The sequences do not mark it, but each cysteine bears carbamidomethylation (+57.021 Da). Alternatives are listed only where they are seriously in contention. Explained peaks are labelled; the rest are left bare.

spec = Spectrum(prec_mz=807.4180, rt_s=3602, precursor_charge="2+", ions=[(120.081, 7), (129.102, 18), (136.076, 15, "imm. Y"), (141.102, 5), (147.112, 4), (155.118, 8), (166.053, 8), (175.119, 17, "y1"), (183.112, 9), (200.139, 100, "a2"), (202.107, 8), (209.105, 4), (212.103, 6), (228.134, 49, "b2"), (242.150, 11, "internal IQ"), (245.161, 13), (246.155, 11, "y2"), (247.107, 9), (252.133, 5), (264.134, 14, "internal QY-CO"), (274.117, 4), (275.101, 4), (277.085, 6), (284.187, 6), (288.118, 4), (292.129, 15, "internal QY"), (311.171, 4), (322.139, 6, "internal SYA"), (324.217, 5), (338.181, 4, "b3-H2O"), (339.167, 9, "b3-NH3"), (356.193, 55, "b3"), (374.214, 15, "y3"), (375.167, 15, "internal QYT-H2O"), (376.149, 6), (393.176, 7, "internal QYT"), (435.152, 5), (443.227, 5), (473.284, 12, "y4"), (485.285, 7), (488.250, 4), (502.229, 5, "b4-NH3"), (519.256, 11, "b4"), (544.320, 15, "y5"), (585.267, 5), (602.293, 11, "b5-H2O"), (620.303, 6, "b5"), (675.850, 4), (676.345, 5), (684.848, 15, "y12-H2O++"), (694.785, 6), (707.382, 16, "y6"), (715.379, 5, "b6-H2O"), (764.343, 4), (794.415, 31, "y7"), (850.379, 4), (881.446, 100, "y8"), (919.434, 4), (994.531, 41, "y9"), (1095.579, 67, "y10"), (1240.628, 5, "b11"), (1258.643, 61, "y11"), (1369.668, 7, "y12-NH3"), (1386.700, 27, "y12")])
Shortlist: {"NIQYTISSYAVQAR": "99%"}
PTMs: none | Calculated monoisotopic mass: 1612.8209 Da | Precursor error: +0.3 ppm | Intensity explained: 80% | Bonds covered: 12 of 13 | Protein match: Ribulose bisphosphate carboxylase small subunit (rbcS, P24395) | Observed mass: 1612.821 Da

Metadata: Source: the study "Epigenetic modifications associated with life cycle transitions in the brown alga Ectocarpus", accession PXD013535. Organism: Ectocarpus siliculosus. Conditions of this sample: strain: Ec32; material: histones from isolated nuclei; extract: acid-extracted histones, SDS-PAGE gel band, protease digest. For digestion, trypsin was used. Setup: Q Exactive HF-X, HCD.